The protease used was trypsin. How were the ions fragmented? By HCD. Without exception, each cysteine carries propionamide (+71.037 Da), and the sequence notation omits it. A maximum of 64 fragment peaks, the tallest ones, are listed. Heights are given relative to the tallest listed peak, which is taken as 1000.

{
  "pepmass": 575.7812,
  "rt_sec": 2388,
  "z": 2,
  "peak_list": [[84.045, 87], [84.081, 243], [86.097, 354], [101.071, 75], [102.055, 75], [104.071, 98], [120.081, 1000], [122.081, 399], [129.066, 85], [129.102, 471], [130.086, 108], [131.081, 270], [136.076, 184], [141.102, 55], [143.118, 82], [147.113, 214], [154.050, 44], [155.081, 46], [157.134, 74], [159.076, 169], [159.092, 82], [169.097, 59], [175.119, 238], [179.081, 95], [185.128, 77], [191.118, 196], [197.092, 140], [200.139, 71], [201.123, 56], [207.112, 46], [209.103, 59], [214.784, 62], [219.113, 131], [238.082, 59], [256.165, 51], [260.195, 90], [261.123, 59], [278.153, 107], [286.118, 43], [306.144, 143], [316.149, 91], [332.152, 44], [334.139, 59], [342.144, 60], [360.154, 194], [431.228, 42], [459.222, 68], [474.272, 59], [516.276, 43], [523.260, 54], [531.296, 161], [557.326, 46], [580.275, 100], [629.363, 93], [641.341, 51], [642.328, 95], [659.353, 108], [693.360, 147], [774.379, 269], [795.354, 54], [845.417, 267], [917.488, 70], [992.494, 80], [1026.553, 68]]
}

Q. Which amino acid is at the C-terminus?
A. The residue is lysine (K).

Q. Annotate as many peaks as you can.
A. 147.113: y1 +K, 278.153: y2 +M, 474.272: y4 +PV, 531.296: y5 +G, 659.353: y6 +Q, 774.379: y7 +D, 845.417: y8 +A, 992.494: y9 +F, 159.076: b2 +SA, 306.144: b3 +F, 129.102: y1-H2O, 130.086: y1-NH3, 261.123: y2-NH3, 642.328: y6-NH3, 523.260: y10-H2O(2+), 131.081: a2, 334.139: internal-FAD, 84.045: imm(Q-NH3), 84.081: imm(K-NH3), 101.071: imm(Q), 120.081: imm(F)

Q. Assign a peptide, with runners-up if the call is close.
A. {"SAFADQGPVMK": "99%"}

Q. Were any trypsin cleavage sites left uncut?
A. Count: 0.